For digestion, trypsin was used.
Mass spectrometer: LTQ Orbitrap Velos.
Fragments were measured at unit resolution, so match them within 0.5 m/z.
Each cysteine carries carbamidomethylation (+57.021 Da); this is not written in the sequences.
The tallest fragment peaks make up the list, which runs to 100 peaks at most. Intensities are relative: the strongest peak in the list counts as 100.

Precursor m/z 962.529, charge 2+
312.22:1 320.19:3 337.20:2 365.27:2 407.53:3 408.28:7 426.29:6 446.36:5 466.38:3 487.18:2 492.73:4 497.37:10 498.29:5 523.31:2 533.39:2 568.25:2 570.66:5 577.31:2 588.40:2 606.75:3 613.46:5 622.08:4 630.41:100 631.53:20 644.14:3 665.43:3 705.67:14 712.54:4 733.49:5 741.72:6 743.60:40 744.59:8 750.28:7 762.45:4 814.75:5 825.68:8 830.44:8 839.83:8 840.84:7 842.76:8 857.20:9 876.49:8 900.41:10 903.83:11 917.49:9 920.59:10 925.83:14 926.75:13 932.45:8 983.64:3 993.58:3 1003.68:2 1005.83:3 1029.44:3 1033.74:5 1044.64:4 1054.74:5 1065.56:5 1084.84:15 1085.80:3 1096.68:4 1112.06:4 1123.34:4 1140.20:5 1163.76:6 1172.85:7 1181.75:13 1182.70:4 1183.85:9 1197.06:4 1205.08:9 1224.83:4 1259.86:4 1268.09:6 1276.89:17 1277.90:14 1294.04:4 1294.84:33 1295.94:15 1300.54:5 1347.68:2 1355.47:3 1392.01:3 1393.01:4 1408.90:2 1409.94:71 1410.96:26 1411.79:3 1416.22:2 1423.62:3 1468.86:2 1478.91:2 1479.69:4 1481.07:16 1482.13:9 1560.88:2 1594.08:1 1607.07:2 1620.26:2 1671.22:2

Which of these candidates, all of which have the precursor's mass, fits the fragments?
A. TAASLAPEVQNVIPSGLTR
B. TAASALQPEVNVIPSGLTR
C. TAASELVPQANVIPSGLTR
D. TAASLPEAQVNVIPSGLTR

Candidate A, TAASLAPEVQNVIPSGLTR.

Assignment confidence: 0.99
Assigned peaks: 446.36: y4, 533.39: y5, 630.41: y6, 743.60: y7, 842.76: y8, 1084.84: y10, 1183.85: y11, 1409.94: y13, 705.67: y13^2+, 1481.07: y14, 1594.08: y15, 876.49: y17^2+, 1181.75: b12, 1294.84: b13, 1478.91: b15, 613.46: y6-NH3, 825.68: y8-NH3, 426.29: b5-H2O, 497.37: b6-H2O, 1163.76: b12-H2O, 1276.89: b13-H2O, 1054.74: a11, 631.53: y6 M+1, 744.59: y7 M+1, 1085.80: y10 M+1, 1182.70: b12 M+1, 1277.90: b13-H2O M+1, 1295.94: b13 M+1, 1410.96: y13 M+1, 1482.13: y14 M+1